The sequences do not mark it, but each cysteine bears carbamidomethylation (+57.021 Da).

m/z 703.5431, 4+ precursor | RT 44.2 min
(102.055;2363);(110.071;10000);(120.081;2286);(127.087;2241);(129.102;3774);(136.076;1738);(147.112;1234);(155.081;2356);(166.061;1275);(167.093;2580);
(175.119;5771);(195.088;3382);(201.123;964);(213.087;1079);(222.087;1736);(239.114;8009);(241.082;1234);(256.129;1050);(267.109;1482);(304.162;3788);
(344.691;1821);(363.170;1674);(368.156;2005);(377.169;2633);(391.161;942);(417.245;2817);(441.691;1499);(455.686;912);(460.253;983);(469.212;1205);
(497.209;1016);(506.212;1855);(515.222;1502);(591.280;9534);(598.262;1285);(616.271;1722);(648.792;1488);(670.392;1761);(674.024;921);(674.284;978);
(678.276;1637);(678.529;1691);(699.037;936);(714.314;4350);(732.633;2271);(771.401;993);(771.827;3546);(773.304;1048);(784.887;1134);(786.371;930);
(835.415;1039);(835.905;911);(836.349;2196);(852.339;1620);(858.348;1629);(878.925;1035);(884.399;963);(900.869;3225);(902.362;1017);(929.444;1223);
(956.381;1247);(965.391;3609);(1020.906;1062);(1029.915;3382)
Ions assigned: 102.055 Imm-E, 110.071 Imm-H, 120.081 Imm-F, 136.076 Imm-Y, 175.119 y1, 239.114 b2, 267.109 int. HE, 304.162 y2, 344.691 y5(2+), 368.156 b3, 377.169 b6(2+), 417.245 y3, 441.691 b7(2+), 497.209 b8-18(2+), 506.212 b8(2+), 515.222 int. HETF, 591.280 y9(2+), 598.262 b5-18, 616.271 b5, 648.792 y10(2+), 678.276 y21(4+), 678.529 y21(4+) M+1, 699.037 precursor-18(4+), 714.314 y11(2+), 732.633 y17(3+), 771.827 y12(2+), 786.371 y6-17, 836.349 y13(2+), 858.348 y20(3+), 900.869 y14(2+), 956.381 y15-18(2+), 965.391 y15(2+), 1020.906 y16-18(2+), 1029.915 y16(2+)
Best match: THETFHEEEEDMDSYQDRDLER
Estimated probability: 99%
Could also be: none close
Chemical formula: C115H167N33O48S
Cleavages seen: 16 of 21
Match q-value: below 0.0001
Protein: Kinesin-like protein KIF13B (KIF13B, Q9NQT8)
Location: 1069-1090
Species: Homo sapiens
Neutral mass: 2810.143 Da

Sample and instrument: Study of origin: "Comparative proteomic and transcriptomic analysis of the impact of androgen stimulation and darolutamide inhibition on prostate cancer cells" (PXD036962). organism=Homo sapiens. Androgen-sensitive VCaP prostate cancer cells were stimulated with the synthetic androgen R1881 and treated with the AR antagonist darolutamide, and profiled by label-free proteomics at two time points. The study compares protein responses with transcript responses to androgen stimulation and AR inhibition. VCaP cells lysed in 5% SDS, trypsin digestion (S-trap), high-pH reverse phase fractionation into 6 fractions, 2 h nanoLC-MS/MS on Q Exactive Plus, label-free quantification with MaxQuant. The protease here was trypsin. MS instrument: Q Exactive Plus | fragmentation: HCD.